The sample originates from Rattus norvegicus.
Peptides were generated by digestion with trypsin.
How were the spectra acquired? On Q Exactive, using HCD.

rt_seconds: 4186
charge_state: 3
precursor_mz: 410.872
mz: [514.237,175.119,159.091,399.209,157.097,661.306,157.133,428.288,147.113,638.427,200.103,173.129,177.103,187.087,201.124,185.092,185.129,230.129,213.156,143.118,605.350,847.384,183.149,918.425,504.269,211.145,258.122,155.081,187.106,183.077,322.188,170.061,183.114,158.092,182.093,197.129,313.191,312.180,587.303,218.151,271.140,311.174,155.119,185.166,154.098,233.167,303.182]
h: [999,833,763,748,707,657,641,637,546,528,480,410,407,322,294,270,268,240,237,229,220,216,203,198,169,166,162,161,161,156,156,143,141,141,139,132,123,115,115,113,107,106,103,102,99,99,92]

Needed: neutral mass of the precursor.
1229.594 Da, found by subtracting 1.00728 from the m/z and multiplying the difference by 3.

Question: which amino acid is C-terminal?
Residue: arginine (R).

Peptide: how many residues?
Residues: 10.

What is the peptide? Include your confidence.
{"LAQAWFN(deam)SHR": "firm, 99%"}

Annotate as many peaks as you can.
175.119: y1; 312.180: y2; 399.209: y3; 514.237: y4; 661.306: y5; 847.384: y6; 918.425: y7; 185.129: b2; 313.191: b3; 158.092: y1-NH3; 157.133: a2; 200.103: internal AQ; 230.129: internal AW-CO; 258.122: internal AW; 271.140: internal AQA; 159.091: W immonium

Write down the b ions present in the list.
b2 and b3.

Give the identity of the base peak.
The annotation at m/z 514.237 is y4, which stands for the last 4 residues (NSHR), charge 1+.